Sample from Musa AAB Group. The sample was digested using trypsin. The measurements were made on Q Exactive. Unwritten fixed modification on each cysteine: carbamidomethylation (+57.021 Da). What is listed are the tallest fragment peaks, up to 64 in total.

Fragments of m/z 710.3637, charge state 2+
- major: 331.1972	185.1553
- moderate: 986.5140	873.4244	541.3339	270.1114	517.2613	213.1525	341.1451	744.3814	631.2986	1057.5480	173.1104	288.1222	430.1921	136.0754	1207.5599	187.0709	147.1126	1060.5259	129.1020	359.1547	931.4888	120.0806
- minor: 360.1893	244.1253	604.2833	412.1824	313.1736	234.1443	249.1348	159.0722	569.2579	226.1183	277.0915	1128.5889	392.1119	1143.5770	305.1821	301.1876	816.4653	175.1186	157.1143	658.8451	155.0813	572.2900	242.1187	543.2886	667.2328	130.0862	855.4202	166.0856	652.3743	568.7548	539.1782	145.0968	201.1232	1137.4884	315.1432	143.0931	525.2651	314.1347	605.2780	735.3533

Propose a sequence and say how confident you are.
* LVM[+15.9949]EDFQPLPSK	0.99

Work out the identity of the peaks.
ion	m/z
y1 +K	147.1126
y2 +S	234.1443
y3 +P	331.1972
y5 +PL	541.3339
y7 +FQ	816.4653
y8 +D	931.4888
y9 +E	1060.5259
y10 +M[+15.9949]	1207.5599
y10²⁺	604.2833
b3 +LVM[+15.9949]	360.1893
y1-H2O	129.1020
y1-NH3	130.0862
y6-NH3	652.3743
y10-CH4SO²⁺	572.2900
M[+15.9949]ED internal	392.1119
M[+15.9949]EDF internal	539.1782
imm F	120.0806

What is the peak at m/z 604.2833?
What appears at m/z 604.2833 is y10²⁺, namely the last 10 residues (MEDFQPLPSK), charge 2+.

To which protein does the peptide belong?
UTP--glucose-1-phosphate uridylyltransferase (GSMUA_243010.1, A0A8D6ZUD3, Musa acuminata), residues 191 to 202 (not unique: other genes encoding it, 1).